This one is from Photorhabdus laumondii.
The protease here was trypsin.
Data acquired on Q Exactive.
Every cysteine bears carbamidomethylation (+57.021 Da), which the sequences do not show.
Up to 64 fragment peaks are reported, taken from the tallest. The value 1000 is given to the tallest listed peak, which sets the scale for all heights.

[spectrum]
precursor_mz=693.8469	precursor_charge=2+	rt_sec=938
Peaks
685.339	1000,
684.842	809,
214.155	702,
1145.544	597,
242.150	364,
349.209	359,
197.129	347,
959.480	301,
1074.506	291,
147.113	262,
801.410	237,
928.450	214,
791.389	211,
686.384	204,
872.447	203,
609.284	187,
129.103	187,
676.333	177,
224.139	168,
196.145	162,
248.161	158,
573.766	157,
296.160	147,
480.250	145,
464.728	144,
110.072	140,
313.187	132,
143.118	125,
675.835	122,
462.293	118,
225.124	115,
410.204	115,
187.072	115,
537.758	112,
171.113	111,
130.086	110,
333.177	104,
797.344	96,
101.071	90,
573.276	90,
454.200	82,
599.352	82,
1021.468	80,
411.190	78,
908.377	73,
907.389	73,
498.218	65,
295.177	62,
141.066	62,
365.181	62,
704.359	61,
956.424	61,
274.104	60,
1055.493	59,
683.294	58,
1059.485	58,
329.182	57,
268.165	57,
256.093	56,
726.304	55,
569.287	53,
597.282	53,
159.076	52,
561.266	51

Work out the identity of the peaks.
101.071: a(1); 110.072: immonium H; 129.103: y(1)-H2O; 130.086: y(1)-NH3; 141.066: int SA-H2O; 147.113: y(1); 159.076: int SA; 187.072: int AD; 214.155: a(2); 224.139: b(2)-H2O; 225.124: b(2)-NH3; 242.150: b(2); 248.161: y(2); 256.093: int ADS-H2O; 274.104: int ADS; 295.177: b(3)-H2O; 296.160: b(3)-NH3; 313.187: b(3); 349.209: y(3); 410.204: b(4)-H2O; 411.190: b(4)-NH3; 454.200: b(9)-H2O++; 462.293: y(4); 498.218: b(5)-NH3; 537.758: y(10)++; 561.266: b(11)-H2O++; 573.276: y(11)++; 599.352: y(5); 683.294: b(7)-H2O; 684.842: precursor-H2O++; 685.339: precursor-NH3++; 686.384: y(6); 801.410: y(7); 872.447: y(8); 907.389: b(9)-H2O; 908.377: b(9)-NH3; 959.480: y(9); 1021.468: b(10)-NH3; 1074.506: y(10); 1145.544: y(11)

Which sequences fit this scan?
{"QLADSAN(deam)SHITTK": 0.99}

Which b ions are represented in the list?
b2 and b3.

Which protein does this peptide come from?
Probable cytosol aminopeptidase (pepA, Q7MZ27), residues 209 to 221.